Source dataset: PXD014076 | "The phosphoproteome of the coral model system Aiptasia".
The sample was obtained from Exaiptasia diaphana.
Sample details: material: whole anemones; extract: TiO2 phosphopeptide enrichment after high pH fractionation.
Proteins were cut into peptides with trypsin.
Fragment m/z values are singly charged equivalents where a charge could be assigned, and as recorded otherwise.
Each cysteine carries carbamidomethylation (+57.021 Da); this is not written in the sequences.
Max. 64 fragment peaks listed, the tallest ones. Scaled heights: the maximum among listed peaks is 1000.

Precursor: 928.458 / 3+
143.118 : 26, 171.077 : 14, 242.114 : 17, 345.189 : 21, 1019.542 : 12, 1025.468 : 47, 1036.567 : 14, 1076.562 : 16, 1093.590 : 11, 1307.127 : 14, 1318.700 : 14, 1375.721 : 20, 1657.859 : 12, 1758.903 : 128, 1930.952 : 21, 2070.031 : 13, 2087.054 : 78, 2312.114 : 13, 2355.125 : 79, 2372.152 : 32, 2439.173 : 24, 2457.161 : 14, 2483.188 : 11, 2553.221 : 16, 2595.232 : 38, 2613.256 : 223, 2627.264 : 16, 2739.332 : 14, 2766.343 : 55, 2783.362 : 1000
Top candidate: GLP[Oxidation]GAP[Oxidation]GDRGDTGPQGPQGPQGPVGRP[Oxidation]GR
P(correct): 40%
Alternatives: none
Ion assignments:
345.189: y3 +P[Oxidation]GR
1036.567: y10
1093.590: y11 +G
1318.700: y13 +PQ
1375.721: y14 +G
1657.859: y17 +GPQ
1758.903: y18 +T
1930.952: y20 +GD
2087.054: y21 +R
2372.152: y24 +P[Oxidation]GD
2613.256: y27 +P[Oxidation]GA
1307.127: y27^2+
1025.468: b11
2439.173: b26
1019.542: y10-NH3
1076.562: y11-NH3
2070.031: y21-NH3
2355.125: y24-NH3
2483.188: y26-NH3
2595.232: y27-H2O
143.118: a2
2783.362: p
171.077: int(P[Oxidation]G)
242.114: int(P[Oxidation]GA)